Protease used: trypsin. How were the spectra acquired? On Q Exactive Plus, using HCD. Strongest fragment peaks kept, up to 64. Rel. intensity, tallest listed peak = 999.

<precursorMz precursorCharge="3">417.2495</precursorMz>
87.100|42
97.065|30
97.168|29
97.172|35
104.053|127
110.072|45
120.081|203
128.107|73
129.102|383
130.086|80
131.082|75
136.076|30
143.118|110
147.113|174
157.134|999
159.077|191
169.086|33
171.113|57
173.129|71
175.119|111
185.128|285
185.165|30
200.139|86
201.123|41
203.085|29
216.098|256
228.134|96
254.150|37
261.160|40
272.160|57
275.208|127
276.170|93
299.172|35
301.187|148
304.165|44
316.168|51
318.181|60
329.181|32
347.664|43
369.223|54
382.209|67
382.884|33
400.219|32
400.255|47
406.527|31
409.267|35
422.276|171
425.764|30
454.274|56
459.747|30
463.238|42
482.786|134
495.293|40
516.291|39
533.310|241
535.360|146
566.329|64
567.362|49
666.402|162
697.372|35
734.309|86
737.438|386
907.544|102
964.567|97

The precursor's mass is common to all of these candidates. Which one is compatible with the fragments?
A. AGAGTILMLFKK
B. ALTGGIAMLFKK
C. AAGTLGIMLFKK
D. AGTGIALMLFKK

The peptide is ALTGGIAMLFKK (B). Counting the matched b and y ions gives 5 for A, 15 for B, 5 for C and 7 for D.

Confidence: 0.99
Peak annotations: 157.134 a2; 737.438 y6; 129.102 y1-H2O; 185.128 b2; 216.098 internal TGG; 533.310 y10++; 120.081 Imm-F; 159.077 internal TG; 147.113 y1; 422.276 y3; 666.402 y5; 535.360 y4; 482.786 y9++; 104.053 Imm-M; 275.208 y2; 143.118 internal GI-CO; 907.544 y8; 964.567 y9; 228.134 internal GGI; 276.170 internal FK; 130.086 y1-NH3; 131.082 internal TG-CO; 382.209 b5-H2O; 566.329 b7-H2O; 272.160 internal LTG; 171.113 internal GI; 454.274 y8++; 369.223 y6++; 316.168 internal IAM; 463.238 internal AMLF; 495.293 b6-H2O; 261.160 internal LF; 254.150 internal LTG-H2O; 299.172 internal GGIA; 697.372 b8-H2O; 329.181 internal LTGG; 400.219 b5; 425.764 y7++; 203.085 internal AM